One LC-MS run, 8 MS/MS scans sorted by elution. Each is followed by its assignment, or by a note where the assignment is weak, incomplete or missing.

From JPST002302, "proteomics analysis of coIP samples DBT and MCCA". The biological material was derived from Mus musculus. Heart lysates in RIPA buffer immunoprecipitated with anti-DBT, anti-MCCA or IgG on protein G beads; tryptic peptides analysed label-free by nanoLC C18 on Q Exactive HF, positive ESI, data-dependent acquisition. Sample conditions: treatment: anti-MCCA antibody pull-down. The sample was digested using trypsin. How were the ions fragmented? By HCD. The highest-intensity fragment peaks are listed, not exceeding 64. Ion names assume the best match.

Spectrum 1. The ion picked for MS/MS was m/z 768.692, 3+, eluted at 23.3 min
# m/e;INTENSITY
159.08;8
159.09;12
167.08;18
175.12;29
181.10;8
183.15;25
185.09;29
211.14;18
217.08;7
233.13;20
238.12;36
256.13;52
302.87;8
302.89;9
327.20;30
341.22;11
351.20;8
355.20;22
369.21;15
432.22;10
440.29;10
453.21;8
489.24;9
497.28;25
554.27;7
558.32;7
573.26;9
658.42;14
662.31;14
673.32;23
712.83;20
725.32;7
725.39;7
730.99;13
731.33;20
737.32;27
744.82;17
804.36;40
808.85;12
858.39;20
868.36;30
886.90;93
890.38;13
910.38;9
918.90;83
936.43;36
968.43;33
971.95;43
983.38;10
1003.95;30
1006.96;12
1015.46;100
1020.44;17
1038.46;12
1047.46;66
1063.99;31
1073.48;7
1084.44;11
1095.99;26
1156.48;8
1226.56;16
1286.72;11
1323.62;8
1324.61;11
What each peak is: no assignments
Suggested sequence: unassigned

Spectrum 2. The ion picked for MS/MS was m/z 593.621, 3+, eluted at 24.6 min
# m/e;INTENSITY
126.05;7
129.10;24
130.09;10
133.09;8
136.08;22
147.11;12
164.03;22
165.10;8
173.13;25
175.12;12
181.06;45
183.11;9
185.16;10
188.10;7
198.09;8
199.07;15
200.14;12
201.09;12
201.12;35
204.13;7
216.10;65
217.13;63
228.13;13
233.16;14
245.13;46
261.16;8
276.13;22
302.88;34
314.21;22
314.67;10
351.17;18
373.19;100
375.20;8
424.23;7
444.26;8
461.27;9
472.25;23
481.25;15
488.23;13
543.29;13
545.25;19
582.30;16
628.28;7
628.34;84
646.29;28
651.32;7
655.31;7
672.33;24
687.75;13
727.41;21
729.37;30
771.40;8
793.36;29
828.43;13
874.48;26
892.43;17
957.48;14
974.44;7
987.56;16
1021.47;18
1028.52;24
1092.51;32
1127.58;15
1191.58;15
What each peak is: [(373.19, "int. QPF"), (216.10, "b2"), (1092.51, "y10"), (729.37, "y7-CH4SO"), (793.36, "y7"), (646.29, "y6"), (1028.52, "y10-CH4SO"), (129.10, "y1-H2O"), (672.33, "int. PFQVAE"), (472.25, "int. PFQV"), (545.25, "y5"), (351.17, "y3"), (1021.47, "y9"), (892.43, "y8"), (582.30, "y6-CH4SO"), (199.07, "b2-NH3"), (1127.58, "y11-CH4SO"), (1191.58, "y11"), (481.25, "y5-CH4SO"), (957.48, "y9-CH4SO"), (488.23, "y4"), (828.43, "y8-CH4SO"), (543.29, "int. PFQVA"), (147.11, "y1"), (130.09, "y1-NH3"), (198.09, "b2-H2O"), (375.20, "int. FQV"), (424.23, "y4-CH4SO"), (651.32, "y12-H2O²⁺"), (204.13, "y2"), (628.28, "y6-H2O"), (188.10, "a2")]
Suggested sequence: SQPFQVAEVFTGHM[Oxidation]GK (confident, 99%)

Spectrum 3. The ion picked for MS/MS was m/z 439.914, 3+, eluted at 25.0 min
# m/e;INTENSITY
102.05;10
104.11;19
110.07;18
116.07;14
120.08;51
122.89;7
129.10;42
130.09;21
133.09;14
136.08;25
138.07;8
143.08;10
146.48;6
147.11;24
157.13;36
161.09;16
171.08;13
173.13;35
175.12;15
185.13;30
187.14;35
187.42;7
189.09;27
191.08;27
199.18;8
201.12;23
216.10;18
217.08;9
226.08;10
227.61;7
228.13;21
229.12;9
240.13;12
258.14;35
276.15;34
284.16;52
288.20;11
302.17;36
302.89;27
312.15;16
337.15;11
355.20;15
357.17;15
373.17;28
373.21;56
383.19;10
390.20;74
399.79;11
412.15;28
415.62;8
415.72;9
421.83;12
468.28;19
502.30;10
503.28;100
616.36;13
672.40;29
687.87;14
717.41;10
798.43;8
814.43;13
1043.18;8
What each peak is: [(503.28, "y4"), (390.20, "y3"), (373.21, "b4"), (284.16, "b3-H2O"), (129.10, "y1-H2O"), (157.13, "int. IA-CO"), (302.17, "b3"), (173.13, "int. SI-CO"), (258.14, "y2-H2O"), (276.15, "y2"), (185.13, "int. IA"), (373.17, "y3-NH3"), (189.09, "b2"), (147.11, "y1"), (201.12, "int. SI"), (228.13, "int. IN"), (130.09, "y1-NH3"), (468.28, "b5-H2O"), (161.09, "a2"), (355.20, "b4-H2O"), (357.17, "int. INQ[Deamidated]"), (814.43, "y7-H2O"), (616.36, "y5"), (171.08, "b2-H2O"), (717.41, "y6"), (217.08, "int. DT"), (229.12, "int. ID")]
Suggested sequence: TSIAIDTIINQ[Deamidated]K (fairly confident, 95%)

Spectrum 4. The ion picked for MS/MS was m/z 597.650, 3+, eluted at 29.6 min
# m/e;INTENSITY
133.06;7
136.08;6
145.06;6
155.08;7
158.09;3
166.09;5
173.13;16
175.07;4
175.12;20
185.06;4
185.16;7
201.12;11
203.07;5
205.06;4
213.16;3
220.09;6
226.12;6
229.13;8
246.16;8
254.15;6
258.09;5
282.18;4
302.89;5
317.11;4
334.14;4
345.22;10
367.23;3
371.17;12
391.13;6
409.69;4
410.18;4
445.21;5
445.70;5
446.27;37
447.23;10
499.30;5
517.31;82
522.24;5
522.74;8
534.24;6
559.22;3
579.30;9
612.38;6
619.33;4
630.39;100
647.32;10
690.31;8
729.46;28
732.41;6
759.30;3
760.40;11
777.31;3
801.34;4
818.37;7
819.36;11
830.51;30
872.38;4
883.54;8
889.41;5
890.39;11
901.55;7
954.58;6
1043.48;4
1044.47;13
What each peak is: [(630.39, "y6"), (517.31, "y5"), (446.27, "y4"), (830.51, "y8"), (729.46, "y7"), (175.12, "y1"), (173.13, "a2"), (1044.47, "b11-NH3"), (201.12, "b2"), (447.23, "b4"), (345.22, "y3"), (883.54, "y9-H2O"), (246.16, "y2"), (229.13, "y2-NH3"), (690.31, "b7"), (901.55, "y9"), (185.16, "int. VL-CO"), (818.37, "b8"), (612.38, "y6-H2O"), (954.58, "y10-H2O"), (391.13, "int. M[Oxidation]GGE"), (889.41, "b9"), (499.30, "y5-H2O"), (282.18, "b3-H2O"), (205.06, "int. M[Oxidation]G"), (1043.48, "b11-H2O"), (872.38, "b9-NH3"), (801.34, "b8-NH3"), (334.14, "int. SVM[Oxidation]"), (213.16, "int. VL"), (158.09, "y1-NH3")]
Suggested sequence: ISVM[Oxidation]GGEQAATVLATVAR at M+1 (tentative, 55%) or ISVM[Oxidation]GGEQ[Deamidated]AATVLATVAR (doubtful, 35%)

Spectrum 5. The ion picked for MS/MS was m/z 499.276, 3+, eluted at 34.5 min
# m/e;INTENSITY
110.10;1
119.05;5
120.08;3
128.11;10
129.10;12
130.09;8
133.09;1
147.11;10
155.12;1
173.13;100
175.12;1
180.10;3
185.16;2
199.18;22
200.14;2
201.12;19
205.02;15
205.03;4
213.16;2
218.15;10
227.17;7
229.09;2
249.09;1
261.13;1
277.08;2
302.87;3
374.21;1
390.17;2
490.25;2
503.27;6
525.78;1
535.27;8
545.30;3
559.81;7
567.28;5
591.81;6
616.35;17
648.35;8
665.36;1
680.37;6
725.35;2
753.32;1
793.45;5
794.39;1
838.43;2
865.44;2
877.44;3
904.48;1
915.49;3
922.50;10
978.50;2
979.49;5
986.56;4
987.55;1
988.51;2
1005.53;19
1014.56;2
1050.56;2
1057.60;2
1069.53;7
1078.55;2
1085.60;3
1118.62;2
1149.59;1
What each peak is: [(173.13, "a2"), (199.18, "int. LI-CO"), (1005.53, "y9-CH4SO"), (201.12, "b2"), (616.35, "y11-CH4SO²⁺"), (129.10, "y1-H2O"), (218.15, "y2"), (147.11, "y1"), (922.50, "y8"), (535.27, "y9²⁺"), (130.09, "y1-NH3"), (648.35, "y11²⁺"), (1069.53, "y9"), (559.81, "y10-CH4SO²⁺"), (227.17, "int. LI"), (503.27, "y9-CH4SO²⁺"), (591.81, "y10²⁺"), (545.30, "y5"), (229.09, "int. NN"), (200.14, "y2-H2O"), (185.16, "int. VL-CO"), (725.35, "b6"), (838.43, "b7"), (1118.62, "y10-CH4SO"), (213.16, "int. VL"), (261.13, "int. IM[Oxidation]"), (904.48, "y8-H2O"), (374.21, "int. LIM[Oxidation]")]
Suggested sequence: TVLIM[Oxidation]ELINNVAK with a sodium ion in place of a proton (+21.982 Da) (unlocalised) (fairly confident, 90%)

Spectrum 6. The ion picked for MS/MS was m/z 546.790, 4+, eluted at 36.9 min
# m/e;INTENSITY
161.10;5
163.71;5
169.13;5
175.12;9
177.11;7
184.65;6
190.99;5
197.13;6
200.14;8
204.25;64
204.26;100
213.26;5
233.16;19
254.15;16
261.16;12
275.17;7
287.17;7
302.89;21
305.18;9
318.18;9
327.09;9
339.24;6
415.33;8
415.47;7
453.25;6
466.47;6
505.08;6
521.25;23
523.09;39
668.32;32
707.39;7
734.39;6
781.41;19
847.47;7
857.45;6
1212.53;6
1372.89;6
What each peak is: [(668.32, "y6"), (521.25, "y5"), (781.41, "y7"), (233.16, "a2"), (254.15, "int. PVG"), (261.16, "b2"), (318.18, "b3"), (305.18, "y3"), (200.14, "y2-H2O"), (287.17, "y3-H2O"), (847.47, "b8"), (734.39, "b7")]
Suggested sequence: IFGYPVGIIGNN[Deamidated]GVLFSESAK at M+1 (leaning, 75%) or IFGYPVGIIGN[Deamidated]NGVLFSESAK at M+1 (doubtful, 15%)

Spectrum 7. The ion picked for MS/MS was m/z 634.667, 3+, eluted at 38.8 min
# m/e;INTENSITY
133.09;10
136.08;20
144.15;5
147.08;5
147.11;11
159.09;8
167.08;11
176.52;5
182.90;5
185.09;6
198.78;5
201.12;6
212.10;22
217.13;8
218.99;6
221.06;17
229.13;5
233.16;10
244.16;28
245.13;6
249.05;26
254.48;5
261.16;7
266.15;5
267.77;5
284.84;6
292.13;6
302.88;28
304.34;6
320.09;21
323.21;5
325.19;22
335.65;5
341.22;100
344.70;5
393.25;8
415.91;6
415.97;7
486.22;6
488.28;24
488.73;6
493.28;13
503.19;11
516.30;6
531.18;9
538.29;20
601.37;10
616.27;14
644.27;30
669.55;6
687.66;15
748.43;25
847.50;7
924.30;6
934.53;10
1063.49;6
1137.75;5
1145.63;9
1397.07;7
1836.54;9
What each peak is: [(341.22, "y3"), (644.27, "b6"), (244.16, "y2"), (249.05, "b2"), (748.43, "y6"), (488.28, "y4"), (325.19, "int. PNL"), (212.10, "int. PN"), (320.09, "b3"), (221.06, "a2"), (616.27, "a6"), (493.28, "int. PAPNL"), (147.11, "y1"), (503.19, "a5"), (167.08, "int. PS-H2O"), (934.53, "y8"), (233.16, "int. FI-CO"), (601.37, "y5"), (531.18, "b5"), (1145.63, "y11"), (217.13, "int. FP-CO"), (261.16, "int. FI"), (847.50, "y7"), (185.09, "int. PS"), (516.30, "y9²⁺"), (245.13, "int. FP"), (323.21, "y3-H2O"), (266.15, "int. PAP")]
Suggested sequence: C[Trioxidation]PAPNLLGGPSVFIFPPK (fairly confident, 85%) or other (doubtful, 15%)

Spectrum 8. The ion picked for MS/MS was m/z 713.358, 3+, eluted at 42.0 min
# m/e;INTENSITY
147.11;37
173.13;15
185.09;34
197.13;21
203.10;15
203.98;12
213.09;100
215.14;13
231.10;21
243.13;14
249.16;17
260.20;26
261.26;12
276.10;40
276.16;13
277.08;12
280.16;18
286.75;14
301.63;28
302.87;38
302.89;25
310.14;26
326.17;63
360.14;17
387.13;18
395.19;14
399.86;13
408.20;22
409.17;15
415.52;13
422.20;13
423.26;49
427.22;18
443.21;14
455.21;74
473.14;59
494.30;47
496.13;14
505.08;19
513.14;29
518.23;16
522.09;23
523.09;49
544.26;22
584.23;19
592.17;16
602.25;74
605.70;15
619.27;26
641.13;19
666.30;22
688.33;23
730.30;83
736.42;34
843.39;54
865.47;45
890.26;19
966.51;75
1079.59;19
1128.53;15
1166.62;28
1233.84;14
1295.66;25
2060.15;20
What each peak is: [(213.09, "b2"), (730.30, "b6"), (966.51, "y8"), (602.25, "b5"), (455.21, "b4"), (326.17, "b3"), (843.39, "b7"), (423.26, "y3"), (494.30, "y4"), (865.47, "y7"), (276.10, "int. M[Oxidation]Q"), (147.11, "y1"), (185.09, "a2"), (736.42, "y6"), (1166.62, "y10"), (260.20, "y2"), (1295.66, "y11"), (666.30, "b6-CH4SO"), (197.13, "int. LT-H2O"), (231.10, "int. TE"), (1079.59, "y9"), (427.22, "a4"), (360.14, "int. TEE"), (518.23, "int. LEM[Oxidation]Q"), (203.10, "int. TE-CO"), (243.13, "int. LE"), (443.21, "int. EELA"), (215.14, "int. LT"), (277.08, "int. EM[Oxidation]")]
Suggested sequence: [Delta:H(2)C(2)]-ADLEM[Oxidation]QIESLTEELAYLK (fairly confident, 90%)